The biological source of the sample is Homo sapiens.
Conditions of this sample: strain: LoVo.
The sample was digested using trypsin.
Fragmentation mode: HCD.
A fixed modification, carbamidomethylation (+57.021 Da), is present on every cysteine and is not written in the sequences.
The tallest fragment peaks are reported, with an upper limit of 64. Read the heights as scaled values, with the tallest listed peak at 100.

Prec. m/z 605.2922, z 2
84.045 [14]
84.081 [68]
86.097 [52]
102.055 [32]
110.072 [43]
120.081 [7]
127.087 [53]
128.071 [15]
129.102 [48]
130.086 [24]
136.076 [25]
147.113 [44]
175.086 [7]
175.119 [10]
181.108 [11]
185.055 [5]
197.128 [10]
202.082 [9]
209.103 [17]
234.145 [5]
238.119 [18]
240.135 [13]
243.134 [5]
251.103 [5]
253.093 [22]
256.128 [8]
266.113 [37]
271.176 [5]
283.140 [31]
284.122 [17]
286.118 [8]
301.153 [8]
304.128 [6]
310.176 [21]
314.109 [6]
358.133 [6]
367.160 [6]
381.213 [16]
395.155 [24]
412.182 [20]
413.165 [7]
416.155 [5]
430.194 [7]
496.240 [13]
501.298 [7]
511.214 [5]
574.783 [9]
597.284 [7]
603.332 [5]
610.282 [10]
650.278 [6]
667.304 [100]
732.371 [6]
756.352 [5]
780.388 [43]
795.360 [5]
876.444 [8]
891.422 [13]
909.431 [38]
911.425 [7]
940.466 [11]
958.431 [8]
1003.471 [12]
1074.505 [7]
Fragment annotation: imm. E-H2O (84.045); imm. K-NH3 (84.081); imm. L/I (86.097); imm. E (102.055); y1-H2O (129.102); y1-NH3 (130.086); imm. Y (136.076); y1 (147.113); int EL (243.134); b2-H2O (283.140); b2-NH3 (284.122); b2 (301.153); y2 (310.176); int GNDA (358.133); y3 (381.213); b3-H2O (412.182); b3-NH3 (413.165); b3 (430.194); y4 (496.240); y5 (610.282); y6-NH3 (650.278); y6 (667.304); y7 (780.388); y8-H2O (891.422); y8 (909.431)
Rank 1: (carb)-EKELGNDAYK
Conf.: 0.99
Alternatives: nothing close
Modifications: carbamylation on the N-terminus; Molecular formula: C51H80N14O20; Calculated mass: 1208.5673 Da; Error: +2.1 ppm; Bonds covered: 8 of 9; Source protein: Stress-induced-phosphoprotein 1 (STIP1, P31948); Protein's organism: Homo sapiens; Precursor neutral mass: 1208.570 Da; Stretches of unproven order: E1-K2